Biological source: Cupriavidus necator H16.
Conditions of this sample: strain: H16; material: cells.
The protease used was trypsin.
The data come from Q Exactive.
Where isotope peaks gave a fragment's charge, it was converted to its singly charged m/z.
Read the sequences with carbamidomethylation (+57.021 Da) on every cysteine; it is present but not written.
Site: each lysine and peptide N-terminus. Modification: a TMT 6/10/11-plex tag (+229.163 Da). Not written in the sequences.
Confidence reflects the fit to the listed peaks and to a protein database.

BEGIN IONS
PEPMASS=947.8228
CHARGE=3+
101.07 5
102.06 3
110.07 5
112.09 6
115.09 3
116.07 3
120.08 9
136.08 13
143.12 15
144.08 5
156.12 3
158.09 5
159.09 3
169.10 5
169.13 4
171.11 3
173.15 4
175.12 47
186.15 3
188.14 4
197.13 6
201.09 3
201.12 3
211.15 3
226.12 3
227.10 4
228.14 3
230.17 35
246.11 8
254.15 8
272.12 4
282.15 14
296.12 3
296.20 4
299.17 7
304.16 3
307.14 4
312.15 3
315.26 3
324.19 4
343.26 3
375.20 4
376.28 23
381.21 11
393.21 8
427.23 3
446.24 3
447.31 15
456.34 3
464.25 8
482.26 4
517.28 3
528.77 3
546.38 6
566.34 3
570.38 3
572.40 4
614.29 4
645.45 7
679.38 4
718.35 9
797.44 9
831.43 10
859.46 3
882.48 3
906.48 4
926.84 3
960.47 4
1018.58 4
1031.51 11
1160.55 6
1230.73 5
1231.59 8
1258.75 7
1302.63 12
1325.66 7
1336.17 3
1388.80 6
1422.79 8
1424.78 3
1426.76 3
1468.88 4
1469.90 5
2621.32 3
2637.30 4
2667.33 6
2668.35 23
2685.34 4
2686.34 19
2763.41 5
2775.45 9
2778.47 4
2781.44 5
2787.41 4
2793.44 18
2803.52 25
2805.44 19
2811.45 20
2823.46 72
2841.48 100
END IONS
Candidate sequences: not identified